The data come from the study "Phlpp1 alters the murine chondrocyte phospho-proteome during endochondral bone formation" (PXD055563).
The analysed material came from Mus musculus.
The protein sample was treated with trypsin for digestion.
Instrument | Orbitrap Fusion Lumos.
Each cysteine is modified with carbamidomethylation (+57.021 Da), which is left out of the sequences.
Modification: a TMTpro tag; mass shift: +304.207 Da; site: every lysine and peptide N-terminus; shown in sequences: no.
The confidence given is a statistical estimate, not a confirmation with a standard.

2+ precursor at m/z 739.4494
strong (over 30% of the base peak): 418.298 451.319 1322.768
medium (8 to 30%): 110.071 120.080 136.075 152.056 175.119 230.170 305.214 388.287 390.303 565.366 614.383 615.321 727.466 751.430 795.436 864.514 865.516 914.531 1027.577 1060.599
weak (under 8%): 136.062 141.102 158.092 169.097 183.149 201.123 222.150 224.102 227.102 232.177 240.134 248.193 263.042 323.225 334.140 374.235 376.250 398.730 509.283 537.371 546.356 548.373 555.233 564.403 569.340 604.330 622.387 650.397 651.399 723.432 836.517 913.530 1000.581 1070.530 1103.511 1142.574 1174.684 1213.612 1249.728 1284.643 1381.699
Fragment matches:
451.319  y1
614.383  y2
727.466  y3
913.530  y5
1060.599  y6
418.298  b1
565.366  b2
622.387  b3
751.430  b4
864.514  b5
1027.577  b6
390.303  a1
537.371  a2
723.432  a4
836.517  a5
334.140  FGE internal
120.080  Imm-F
136.075  Imm-Y
305.214  cleaved tag
Possible identities: {"LFGELYK": "almost certain"}
Mods: only the fixed ones | Calculated mass: 1476.8837 Da | Precursor error: +0.3 ppm | Cleavages seen: 6 of 6 | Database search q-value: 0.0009 | Source protein: Calpain-6 (Capn6, O35646) | Protein positions: 214-220 | Order not shown by the fragments: none